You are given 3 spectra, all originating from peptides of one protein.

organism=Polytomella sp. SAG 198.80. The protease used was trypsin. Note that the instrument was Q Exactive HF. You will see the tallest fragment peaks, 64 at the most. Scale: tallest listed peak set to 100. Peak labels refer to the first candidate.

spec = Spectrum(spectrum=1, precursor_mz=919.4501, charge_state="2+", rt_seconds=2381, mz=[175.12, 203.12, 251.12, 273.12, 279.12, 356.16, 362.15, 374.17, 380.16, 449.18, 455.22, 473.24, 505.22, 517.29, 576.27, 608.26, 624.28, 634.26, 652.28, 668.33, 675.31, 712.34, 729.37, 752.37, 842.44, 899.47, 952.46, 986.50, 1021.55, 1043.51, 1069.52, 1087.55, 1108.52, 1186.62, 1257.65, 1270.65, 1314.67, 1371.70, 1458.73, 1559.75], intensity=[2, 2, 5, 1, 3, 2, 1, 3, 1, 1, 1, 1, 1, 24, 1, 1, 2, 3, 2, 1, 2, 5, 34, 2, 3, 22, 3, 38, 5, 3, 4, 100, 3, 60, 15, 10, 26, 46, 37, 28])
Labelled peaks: 175.12 = y1; 517.29 = y4; 729.37 = y6; 842.44 = y7; 899.47 = y8; 986.50 = y9; 1087.55 = y10; 1186.62 = y11; 1257.65 = y12; 1314.67 = y13; 1371.70 = y14; 1458.73 = y15; 1559.75 = y16; 279.12 = b2; 380.16 = b3; 652.28 = b7; 712.34 = y6-17; 1069.52 = y10-18; 362.15 = b3-18; 449.18 = b4-18; 634.26 = b7-18; 251.12 = a2; 624.28 = a7; 273.12 = int(SGGA)
ID: FMTSGGAVTSGLPDGWVR (confidence 99%)

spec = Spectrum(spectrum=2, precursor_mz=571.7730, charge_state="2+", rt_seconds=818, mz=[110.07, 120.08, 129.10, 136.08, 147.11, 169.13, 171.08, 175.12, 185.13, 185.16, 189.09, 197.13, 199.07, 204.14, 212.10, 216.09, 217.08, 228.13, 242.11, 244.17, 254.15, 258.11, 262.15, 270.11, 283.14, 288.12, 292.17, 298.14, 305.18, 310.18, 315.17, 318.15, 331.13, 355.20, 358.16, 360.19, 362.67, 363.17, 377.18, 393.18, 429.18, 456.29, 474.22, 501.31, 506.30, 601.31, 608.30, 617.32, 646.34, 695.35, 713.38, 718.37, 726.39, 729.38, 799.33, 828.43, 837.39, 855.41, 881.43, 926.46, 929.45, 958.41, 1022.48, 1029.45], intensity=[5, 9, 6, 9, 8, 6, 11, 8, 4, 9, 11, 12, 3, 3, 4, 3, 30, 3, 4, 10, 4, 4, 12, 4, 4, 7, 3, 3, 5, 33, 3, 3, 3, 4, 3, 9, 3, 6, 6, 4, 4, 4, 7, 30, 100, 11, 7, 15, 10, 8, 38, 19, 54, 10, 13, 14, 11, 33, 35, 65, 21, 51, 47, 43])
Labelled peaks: 147.11 = y1; 310.18 = y2; 506.30 = y4; 726.39 = y6; 926.46 = y8; 217.08 = b2; 288.12 = b3; 129.10 = y1-18; 292.17 = y2-18; 199.07 = b2-18; 270.11 = b3-18; 189.09 = a2; 258.11 = int(AEG); 318.15 = int(GYP); 360.19 = int(YPV); 136.08 = immonium Y
ID: TDAEGYPVYK (confidence 99%)

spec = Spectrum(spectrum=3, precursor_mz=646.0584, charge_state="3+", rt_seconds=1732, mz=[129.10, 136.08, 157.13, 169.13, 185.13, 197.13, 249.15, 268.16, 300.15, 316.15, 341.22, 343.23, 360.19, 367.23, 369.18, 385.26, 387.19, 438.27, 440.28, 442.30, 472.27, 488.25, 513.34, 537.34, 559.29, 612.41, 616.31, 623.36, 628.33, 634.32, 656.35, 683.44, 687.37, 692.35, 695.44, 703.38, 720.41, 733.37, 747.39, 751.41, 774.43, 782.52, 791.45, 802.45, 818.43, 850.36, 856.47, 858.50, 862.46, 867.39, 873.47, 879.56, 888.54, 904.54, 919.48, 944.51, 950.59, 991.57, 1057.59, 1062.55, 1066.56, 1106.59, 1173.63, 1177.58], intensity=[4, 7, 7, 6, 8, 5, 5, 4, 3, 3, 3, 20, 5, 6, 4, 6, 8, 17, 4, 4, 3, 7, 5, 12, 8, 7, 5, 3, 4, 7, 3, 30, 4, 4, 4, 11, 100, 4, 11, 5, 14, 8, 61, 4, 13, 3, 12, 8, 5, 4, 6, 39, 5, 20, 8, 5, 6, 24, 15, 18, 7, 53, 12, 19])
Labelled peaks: 343.23 = y3; 442.30 = y4; 513.34 = y5; 612.41 = y6; 683.44 = y7; 782.52 = y8; 879.56 = y9; 440.28 = y9(2+); 950.59 = y10; 185.13 = b2; 695.44 = b7; 858.50 = b8; 1057.59 = b10; 129.10 = y1-18; 157.13 = a2; 268.16 = int(APV); 341.22 = int(VAVA); 367.23 = int(PVAV); 438.27 = int(PVAVA); 488.25 = int(PVYQ); 537.34 = int(PVAVAV); 559.29 = int(PVYQA); 136.08 = immonium Y
ID: LAVSKPVYQAPVAVAVPVK (confidence 99%)

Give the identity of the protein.
tRNA-binding domain-containing protein (PPAR00522_LOCUS20775, A0A7S0VRF5, Polytomella parva).

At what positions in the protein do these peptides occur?
LAVSKPVYQAPVAVAVPVK (183-201), TDAEGYPVYK (434-443), FMTSGGAVTSGLPDGWVR (447-464).

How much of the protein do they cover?
The covered part amounts to 47 of 464 residues (10%).